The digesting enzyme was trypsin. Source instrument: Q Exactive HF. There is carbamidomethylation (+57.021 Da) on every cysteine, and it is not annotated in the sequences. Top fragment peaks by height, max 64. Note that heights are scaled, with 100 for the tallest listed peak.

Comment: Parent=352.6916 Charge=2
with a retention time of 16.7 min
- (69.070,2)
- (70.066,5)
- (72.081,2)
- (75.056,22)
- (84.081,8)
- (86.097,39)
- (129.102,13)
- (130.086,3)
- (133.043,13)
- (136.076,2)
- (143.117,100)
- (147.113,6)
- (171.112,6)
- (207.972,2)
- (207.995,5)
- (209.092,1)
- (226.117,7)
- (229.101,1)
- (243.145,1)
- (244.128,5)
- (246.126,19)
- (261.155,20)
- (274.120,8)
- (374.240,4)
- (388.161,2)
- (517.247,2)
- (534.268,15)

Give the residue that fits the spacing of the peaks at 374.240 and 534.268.
The step is 160.028; cysteine (C) with carbamidomethylation has residue mass 160.031 and matches it.

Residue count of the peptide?
It has 7 residues.

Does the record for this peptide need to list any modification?
No reportable modification.

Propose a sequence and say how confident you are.
LGCGLGK (very strong, 98%)

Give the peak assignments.
147.113 (y1+) | 374.240 (y4+) | 534.268 (y5+) | 171.112 (b2+) | 388.161 (b4+) | 129.102 (y1-H2O+) | 130.086 (y1-NH3+) | 517.247 (y5-NH3+) | 143.117 (a2+) | 84.081 (imm. K-NH3) | 86.097 (imm. L/I) | 133.043 (imm. C(cam))

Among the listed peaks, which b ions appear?
b2 and b4.

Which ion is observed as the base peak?
m/z 143.117 represents a2+, namely the first 2 residues (LG), charge 1+, minus CO.